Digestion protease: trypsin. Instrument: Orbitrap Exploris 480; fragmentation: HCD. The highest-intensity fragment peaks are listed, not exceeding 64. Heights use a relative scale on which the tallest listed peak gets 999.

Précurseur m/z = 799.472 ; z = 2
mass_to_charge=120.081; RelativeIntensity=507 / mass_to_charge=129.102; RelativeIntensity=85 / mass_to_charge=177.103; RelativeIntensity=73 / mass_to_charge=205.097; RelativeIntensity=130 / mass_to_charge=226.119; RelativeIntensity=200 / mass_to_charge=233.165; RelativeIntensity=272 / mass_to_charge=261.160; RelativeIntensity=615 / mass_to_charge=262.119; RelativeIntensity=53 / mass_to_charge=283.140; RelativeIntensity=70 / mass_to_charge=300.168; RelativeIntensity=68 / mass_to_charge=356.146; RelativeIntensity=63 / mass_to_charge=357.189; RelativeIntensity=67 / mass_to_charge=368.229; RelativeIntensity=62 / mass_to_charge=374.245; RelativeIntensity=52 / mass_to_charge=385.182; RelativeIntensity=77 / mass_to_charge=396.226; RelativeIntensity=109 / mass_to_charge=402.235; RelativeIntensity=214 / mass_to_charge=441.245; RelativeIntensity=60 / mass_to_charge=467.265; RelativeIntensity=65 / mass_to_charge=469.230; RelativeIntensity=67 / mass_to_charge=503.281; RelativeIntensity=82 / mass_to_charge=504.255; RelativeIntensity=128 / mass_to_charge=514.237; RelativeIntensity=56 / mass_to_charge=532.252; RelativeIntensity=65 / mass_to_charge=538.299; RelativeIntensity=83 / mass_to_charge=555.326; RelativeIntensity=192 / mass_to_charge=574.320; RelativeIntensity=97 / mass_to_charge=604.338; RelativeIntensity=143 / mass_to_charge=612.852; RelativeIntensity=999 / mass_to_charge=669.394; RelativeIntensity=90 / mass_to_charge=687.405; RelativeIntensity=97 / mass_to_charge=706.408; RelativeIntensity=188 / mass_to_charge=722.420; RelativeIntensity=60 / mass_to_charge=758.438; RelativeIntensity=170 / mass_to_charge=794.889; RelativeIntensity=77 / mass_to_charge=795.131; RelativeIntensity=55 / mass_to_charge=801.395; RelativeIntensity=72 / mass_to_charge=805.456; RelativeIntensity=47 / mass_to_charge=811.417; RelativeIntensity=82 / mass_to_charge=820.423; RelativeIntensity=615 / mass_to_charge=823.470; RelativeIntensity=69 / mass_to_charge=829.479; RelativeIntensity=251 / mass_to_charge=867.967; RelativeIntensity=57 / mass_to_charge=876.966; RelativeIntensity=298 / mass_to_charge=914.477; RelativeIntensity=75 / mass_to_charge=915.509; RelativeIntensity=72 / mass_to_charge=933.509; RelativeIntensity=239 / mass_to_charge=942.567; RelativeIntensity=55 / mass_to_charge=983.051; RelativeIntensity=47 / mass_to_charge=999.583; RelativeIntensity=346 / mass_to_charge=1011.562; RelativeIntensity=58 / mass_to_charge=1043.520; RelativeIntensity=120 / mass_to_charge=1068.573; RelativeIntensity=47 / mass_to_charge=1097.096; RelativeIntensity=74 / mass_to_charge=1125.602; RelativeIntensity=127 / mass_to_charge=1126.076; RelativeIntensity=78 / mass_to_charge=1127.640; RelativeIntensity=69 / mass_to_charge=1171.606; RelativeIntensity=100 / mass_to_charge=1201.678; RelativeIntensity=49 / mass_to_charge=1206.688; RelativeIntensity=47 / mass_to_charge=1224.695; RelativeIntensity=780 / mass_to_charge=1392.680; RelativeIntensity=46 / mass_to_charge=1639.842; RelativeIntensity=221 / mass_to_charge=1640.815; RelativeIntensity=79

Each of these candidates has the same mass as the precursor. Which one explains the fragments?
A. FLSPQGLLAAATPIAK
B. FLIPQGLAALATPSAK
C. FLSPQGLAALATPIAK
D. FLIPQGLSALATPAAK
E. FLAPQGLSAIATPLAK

B

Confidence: 99%
Ions assigned: {"612.85": "y13 2+", "1224.70": "y13", "261.16": "b2", "120.08": "Imm-F", "999.58": "y11", "233.17": "a2", "829.48": "y9", "402.24": "y4", "226.12": "internal-PQ", "555.33": "y12-H2O 2+", "758.44": "y8", "604.34": "y13-NH3 2+", "396.23": "internal-IPQG", "687.41": "y7", "574.32": "y6", "669.39": "y14 2+", "129.10": "y1-H2O", "538.30": "internal-PQGLAA", "503.28": "y5", "283.14": "internal-PQG", "823.47": "b8-NH3", "1127.64": "y12", "467.27": "internal-PQGLA", "942.57": "y10", "374.25": "b3", "1206.69": "y13-H2O"}